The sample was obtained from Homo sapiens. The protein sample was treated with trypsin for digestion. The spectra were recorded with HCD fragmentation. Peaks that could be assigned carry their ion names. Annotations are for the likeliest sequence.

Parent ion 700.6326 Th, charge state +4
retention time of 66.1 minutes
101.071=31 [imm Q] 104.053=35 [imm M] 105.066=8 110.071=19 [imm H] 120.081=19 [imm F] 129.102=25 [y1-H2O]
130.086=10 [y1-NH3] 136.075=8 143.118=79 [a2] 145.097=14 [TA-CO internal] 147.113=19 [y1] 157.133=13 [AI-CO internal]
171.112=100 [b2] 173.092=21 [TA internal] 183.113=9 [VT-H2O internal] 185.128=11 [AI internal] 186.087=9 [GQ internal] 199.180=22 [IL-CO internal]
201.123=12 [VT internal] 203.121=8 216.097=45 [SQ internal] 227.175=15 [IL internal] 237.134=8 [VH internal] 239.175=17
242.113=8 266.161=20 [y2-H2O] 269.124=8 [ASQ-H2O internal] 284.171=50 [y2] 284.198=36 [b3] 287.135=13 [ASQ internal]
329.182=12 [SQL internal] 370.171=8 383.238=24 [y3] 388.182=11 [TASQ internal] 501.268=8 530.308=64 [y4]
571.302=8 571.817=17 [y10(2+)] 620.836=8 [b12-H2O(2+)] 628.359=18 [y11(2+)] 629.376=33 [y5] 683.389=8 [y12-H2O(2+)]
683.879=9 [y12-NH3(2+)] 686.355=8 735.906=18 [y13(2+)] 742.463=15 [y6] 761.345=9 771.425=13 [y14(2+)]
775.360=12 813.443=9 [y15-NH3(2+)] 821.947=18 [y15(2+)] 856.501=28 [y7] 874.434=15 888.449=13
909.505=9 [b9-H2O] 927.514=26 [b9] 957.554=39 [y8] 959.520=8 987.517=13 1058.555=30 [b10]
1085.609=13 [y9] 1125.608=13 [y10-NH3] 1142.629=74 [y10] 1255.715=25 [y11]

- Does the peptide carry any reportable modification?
  Negative.

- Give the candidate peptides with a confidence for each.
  {"VAILDDKTAMVTASQLGQTNLVFVHK": "99%"}

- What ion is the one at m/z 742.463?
  The ion observed at m/z 742.463 is y6. It represents the last 6 residues (LVFVHK), charge 1+.

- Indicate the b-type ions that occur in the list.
  b2, b3, b9 and b10.

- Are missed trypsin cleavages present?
  Yes, 1; the enzyme did not cut after K7.

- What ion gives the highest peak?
  You are looking at b2 at m/z 171.112, which corresponds to the first 2 residues (VA), charge 1+.